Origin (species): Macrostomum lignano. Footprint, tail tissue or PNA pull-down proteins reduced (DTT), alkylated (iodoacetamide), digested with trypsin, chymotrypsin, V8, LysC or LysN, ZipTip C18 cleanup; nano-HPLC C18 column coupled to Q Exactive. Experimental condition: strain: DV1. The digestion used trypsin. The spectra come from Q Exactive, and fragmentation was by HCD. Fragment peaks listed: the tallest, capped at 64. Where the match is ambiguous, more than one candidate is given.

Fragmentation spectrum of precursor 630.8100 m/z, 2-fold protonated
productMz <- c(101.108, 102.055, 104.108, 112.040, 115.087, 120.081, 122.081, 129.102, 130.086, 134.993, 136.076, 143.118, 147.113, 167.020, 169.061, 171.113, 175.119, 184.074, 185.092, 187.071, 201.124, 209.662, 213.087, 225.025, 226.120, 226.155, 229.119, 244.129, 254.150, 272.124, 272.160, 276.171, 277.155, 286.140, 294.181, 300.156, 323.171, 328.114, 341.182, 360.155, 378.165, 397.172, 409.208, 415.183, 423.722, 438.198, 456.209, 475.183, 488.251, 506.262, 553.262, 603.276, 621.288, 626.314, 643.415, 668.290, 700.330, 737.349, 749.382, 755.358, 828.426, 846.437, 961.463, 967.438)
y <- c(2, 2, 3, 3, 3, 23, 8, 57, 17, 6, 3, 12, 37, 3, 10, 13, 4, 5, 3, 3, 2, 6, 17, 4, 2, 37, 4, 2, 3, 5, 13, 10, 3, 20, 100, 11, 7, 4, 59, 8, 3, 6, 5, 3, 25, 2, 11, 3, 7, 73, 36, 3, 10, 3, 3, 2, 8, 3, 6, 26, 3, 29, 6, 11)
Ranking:
* [+42.0106]-SGLDPKDPDFK [very strong, 99%]
Mods: acetylation on the N-terminus
Chemical formula: C56H85N13O20
Matched intensity: 90%
Backbone bonds with an ion: 9 of 10
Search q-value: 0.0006
Stretches of unproven order: S1-G2
Explained peaks:
K immonium 101.108
a1 102.055
F immonium 120.081
y1-H2O 129.102
y1-NH3 130.086
internal GL-CO 143.118
y1 147.113
b2-H2O 169.061
internal GL 171.113
internal DP-CO 185.092
b2 187.071
internal LD-CO 201.124
internal DP 213.087
internal PK 226.155
internal LD 229.119
internal KD 244.129
a3 272.160
y2-H2O 276.171
y2-NH3 277.155
internal GLD 286.140
y2 294.181
b3 300.156
internal DPD 328.114
internal DPK 341.182
internal PDF 360.155
b4-H2O 397.172
y3 409.208
b4 415.183
y7(2+) 423.722
internal DPKD 456.209
internal DPDF 475.183
y4-H2O 488.251
y4 506.262
internal PKDPD 553.262
y5-H2O 603.276
y5 621.288
internal PKDPDF 700.330
b7-H2O 737.349
y6 749.382
b7 755.358
y7-H2O 828.426
y7 846.437
y8 961.463
b9 967.438